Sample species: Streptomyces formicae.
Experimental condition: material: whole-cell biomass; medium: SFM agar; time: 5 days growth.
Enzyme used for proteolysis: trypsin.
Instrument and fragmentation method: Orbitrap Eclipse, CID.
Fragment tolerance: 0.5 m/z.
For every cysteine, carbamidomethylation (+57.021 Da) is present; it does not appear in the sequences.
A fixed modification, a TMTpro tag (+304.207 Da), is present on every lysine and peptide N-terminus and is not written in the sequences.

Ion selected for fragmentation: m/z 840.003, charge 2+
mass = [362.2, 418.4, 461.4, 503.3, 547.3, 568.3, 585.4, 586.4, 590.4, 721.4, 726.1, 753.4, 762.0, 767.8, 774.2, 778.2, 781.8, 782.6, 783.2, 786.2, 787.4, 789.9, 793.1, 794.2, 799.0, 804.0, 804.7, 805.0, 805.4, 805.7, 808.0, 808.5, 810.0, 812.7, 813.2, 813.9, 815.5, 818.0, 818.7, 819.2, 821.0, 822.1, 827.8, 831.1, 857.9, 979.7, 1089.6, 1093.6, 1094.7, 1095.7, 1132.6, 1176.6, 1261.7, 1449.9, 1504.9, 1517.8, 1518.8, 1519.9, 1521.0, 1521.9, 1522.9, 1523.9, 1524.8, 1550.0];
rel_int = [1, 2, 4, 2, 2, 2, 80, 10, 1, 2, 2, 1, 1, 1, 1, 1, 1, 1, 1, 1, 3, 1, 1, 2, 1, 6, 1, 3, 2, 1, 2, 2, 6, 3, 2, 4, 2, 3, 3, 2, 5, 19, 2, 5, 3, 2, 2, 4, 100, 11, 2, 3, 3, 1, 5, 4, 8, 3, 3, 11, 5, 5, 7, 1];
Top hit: IEKDPALER (prob. 0.99)
Monoisotopic mass: 1677.9911 Da
Intensity explained: 57%
Bonds covered: 3 of 8
Protein's organism: Streptomyces formicae
Labelled peaks: y5 (585.4), y8 (1261.7), b4 (1094.7), b8 (1504.9), y5-NH3 (568.3), prec-H2O^2+ (831.1), y5 M+1 (586.4), b4 M+1 (1095.7)